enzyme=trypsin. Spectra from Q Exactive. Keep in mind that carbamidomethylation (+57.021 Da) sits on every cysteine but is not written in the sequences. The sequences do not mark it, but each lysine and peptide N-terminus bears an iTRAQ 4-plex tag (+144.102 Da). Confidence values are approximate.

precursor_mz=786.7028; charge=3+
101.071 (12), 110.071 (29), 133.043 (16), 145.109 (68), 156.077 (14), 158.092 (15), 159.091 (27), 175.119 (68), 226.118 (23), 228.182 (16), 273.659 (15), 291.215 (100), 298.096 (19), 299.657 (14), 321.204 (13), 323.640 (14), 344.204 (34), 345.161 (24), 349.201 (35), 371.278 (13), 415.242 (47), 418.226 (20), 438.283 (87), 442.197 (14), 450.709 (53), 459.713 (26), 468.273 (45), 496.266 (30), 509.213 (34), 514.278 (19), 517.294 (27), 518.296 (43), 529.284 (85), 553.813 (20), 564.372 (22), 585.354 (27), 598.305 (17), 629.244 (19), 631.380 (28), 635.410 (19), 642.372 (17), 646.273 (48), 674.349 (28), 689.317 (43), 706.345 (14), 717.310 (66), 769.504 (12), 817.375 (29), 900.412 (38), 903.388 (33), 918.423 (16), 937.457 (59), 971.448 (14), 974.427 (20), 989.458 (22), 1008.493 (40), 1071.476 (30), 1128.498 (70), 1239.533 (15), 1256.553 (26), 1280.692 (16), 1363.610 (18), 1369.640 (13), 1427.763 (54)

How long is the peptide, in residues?
A total of 20 residues.

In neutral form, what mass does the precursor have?
It is 2357.087 Da, since (m/z − 1.00728) × 3 gives that value.

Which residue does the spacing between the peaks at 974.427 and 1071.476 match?
Taking the difference yields 97.049, in agreement with proline (P), residue mass 97.053.

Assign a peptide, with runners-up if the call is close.
AQANCQTALQGPAWAHCSSR (prob. 99%)

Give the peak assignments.
Q immonium at 101.07, H immonium at 110.07, C(cam) immonium at 133.04, intact tag at 145.11, y1-NH3 at 158.09, W immonium at 159.09, y1 at 175.12, internal-GPA at 226.12, internal-HC at 298.10, y5^2 at 323.64, b2 at 344.20, b3 at 415.24, y4 at 509.21, b4 at 529.28, y5-NH3 at 629.24, y5 at 646.27, b5 at 689.32, y6 at 717.31, b6 at 817.38, b7-H2O at 900.41, y7 at 903.39, b7 at 918.42, b8-H2O at 971.45, y8 at 974.43, b8 at 989.46, y9 at 1071.48, y10 at 1128.50, y11-NH3 at 1239.53, y11 at 1256.55, y12 at 1369.64

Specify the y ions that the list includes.
y1, y4, y5, y6, y7, y8, y9, y10, y11 and y12.